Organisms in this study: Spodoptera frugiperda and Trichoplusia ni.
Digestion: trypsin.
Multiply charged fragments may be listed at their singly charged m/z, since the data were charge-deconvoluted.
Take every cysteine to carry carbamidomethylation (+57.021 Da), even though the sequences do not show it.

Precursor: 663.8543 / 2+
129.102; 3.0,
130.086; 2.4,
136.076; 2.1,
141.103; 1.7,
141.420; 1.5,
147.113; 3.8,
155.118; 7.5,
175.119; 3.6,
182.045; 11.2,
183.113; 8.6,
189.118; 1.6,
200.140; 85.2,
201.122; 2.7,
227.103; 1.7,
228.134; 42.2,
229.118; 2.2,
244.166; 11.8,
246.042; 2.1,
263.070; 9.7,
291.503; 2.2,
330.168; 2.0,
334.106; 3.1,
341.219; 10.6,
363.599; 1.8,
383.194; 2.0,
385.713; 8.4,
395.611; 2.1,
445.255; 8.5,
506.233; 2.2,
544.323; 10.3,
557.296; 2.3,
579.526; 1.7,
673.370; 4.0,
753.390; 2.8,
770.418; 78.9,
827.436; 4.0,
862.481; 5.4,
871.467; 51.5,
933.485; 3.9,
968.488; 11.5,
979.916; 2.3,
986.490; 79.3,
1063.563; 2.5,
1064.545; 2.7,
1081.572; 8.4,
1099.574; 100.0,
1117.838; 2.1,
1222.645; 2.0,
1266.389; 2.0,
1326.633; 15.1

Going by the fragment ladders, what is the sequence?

The precursor at m/z 663.8543, charge 2+, has a neutral mass of 1325.694 Da.

y series | from C-terminus | start H2O + H+ (19.018):
y1 175.119: +156.101 = R
y ion 445.255: +270.136 = possibly N + R (order not shown)
y ion 544.323: +99.068 = V
y ion 673.370: +129.047 = E
y ion 770.418: +97.048 = P
y ion 871.467: +101.049 = T
y ion 986.490: +115.023 = D
y ion 1099.574: +113.084 = L/I
From the last y ion up to MH+: 227.13 = possibly A + R, or L/I + N, or Q + V (order not shown)

Here is the b series, read from the N-terminus and starting from a proton (1.007):
b2 228.134: +227.127 = possibly A + R, or L/I + N, or Q + V (order not shown)
b3 341.219: +113.085 = L/I
b5 557.296: +216.077 = possibly D + T, or E + S (order not shown)
b ion 1081.572: +524.276 = an open gap
Interval from the last b ion to the full peptide (MH+ less H2O): 227.12 = possibly A + R, or L/I + N, or Q + V (order not shown)

Across the two ladders, b 1081.572 to the complement of y 445.255: 199.12 = possibly A + K (order not shown)
Across the two ladders, b 1081.572 to the complement of y 175.119: 71.02 = A

Together the steps give [227.127]LDTPEV[199.12]AR, with each open stretch written as its mass. Leu and Ile weigh the same, so both are written L.

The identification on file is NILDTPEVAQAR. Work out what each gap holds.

NI weighs 227.127, for the gap of 227.127.
AQ weighs 199.096, for the gap of 199.12.
The peptide's calculated mass is 1325.694 Da.

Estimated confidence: very strong, 99%
Identified fragments:
175.119: y1
200.140: a2
201.122: int LD-CO
227.103: int PE
228.134: b2
229.118: int LD
330.168: int LDT
341.219: b3
385.713: y7^2
445.255: y4
544.323: y5
557.296: b5
673.370: y6
753.390: y7-NH3
770.418: y7
871.467: y8
968.488: y9-H2O
986.490: y9
1063.563: b10-H2O
1064.545: b10-NH3
1081.572: b10
1099.574: y10